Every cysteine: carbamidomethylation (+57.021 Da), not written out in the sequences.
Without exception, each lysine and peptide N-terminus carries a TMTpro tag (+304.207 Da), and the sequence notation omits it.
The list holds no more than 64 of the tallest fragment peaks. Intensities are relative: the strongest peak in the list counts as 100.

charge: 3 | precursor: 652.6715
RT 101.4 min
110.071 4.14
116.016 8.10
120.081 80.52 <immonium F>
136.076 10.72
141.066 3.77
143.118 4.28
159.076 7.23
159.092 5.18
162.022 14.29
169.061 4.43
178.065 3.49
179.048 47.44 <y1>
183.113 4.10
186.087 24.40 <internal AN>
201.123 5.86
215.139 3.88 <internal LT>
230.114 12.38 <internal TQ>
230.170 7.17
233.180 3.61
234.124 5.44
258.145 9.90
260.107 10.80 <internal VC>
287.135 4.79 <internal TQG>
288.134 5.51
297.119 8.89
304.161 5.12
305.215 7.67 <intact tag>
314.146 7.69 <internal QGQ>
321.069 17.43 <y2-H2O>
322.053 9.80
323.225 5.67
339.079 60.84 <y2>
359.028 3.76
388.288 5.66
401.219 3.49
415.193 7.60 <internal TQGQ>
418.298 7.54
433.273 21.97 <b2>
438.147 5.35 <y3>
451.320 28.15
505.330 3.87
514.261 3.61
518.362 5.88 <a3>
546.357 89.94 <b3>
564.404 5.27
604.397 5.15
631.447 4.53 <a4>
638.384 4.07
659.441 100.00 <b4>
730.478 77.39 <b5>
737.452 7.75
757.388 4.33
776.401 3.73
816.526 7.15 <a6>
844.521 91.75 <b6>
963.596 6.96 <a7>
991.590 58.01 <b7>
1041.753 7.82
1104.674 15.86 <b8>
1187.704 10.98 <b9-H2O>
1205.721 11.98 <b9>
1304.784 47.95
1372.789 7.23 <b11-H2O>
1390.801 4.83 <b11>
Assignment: GALLANFLTQGQVCC
Chance of being right: 0.99
Theoretical neutral mass: 1954.9929 Da | Intensity explained: 74% | Bond coverage: 12 of 14 | Source protein: 4-trimethylaminobutyraldehyde dehydrogenase (Aldh9a1, Q9JLJ3) | Residues: 275-289 | Neutral mass: 1954.993 Da | Cleavage: one end was not made by the enzyme

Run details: The sample analysed here came from Rattus norvegicus. Sample conditions: material: hippocampus; time: young adult (8 weeks old at start); tmt mix: ethanol gavage and water gavage rats; fraction: 20. The digestion used trypsin. Tandem mass spectra were obtained on Q Exactive HF.